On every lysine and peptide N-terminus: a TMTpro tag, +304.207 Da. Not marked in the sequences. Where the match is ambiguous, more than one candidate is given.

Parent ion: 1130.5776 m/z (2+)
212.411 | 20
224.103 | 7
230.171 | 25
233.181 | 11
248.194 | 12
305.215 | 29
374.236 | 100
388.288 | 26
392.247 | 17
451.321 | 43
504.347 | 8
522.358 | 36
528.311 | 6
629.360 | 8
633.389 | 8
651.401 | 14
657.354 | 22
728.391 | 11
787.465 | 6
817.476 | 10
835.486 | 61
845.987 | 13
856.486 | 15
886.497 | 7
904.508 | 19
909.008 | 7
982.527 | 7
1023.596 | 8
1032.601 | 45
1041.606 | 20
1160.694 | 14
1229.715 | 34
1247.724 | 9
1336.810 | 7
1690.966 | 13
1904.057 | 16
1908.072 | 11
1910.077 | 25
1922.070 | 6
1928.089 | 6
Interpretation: S(+79.97)PGEAKS(+79.97)PSEAK, medium, 75% or S(+79.97)PGEAKSPS(+79.97)EAK, very low, 25%
Localization is not certain.
Organism: Mus musculus
Identified fragments for the first candidate: 451.321 y1; 522.358 y2; 651.401 y3; 835.486 y5; 504.347 y2-H2O; 633.389 y3-H2O; 817.476 y5-H2O; 904.508 y6-H3PO4; 1336.810 y7-H3PO4; 1690.966 y11-H3PO4; 845.987 y11-H3PO4 2+; 528.311 b3-H3PO4; 657.354 b4-H3PO4; 728.391 b5-H3PO4; 1160.694 b6-H3PO4; 787.465 internal PGEAK; 305.215 cleaved tag

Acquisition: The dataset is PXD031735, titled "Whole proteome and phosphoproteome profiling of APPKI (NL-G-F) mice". The specimen is from Mus musculus. Sample conditions: material: brain. Digestion: trypsin. The fragmentation method was HCD, and the measurements were made on Q Exactive HF.